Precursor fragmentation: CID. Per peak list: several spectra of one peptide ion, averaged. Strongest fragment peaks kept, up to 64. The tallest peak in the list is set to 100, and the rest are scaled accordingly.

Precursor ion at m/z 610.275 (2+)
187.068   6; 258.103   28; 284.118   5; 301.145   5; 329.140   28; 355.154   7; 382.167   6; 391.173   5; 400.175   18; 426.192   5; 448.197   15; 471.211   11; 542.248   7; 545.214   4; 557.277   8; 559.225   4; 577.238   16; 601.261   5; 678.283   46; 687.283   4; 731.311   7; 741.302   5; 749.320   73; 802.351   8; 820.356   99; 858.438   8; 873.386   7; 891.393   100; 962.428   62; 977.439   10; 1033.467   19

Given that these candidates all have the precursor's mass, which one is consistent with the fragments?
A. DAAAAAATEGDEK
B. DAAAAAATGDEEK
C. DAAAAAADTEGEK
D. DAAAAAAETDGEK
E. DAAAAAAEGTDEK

A, that is, DAAAAAATEGDEK. Matched b and y ion counts: 15 for A, 13 for B, 12 for C, 13 for D and 13 for E.

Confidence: 0.99
Fragment assignments: 187.068 -> b2; 258.103 -> b3; 301.145 -> a4; 329.140 -> b4; 382.167 -> b5-H2O; 391.173 -> y3; 400.175 -> b5; 448.197 -> y4; 471.211 -> b6; 542.248 -> b7; 559.225 -> y5-H2O; 577.238 -> y5; 601.261 -> precursor-H2O++; 678.283 -> y6; 731.311 -> y7-H2O; 749.320 -> y7; 802.351 -> y8-H2O; 820.356 -> y8; 873.386 -> y9-H2O; 891.393 -> y9; 962.428 -> y10; 1033.467 -> y11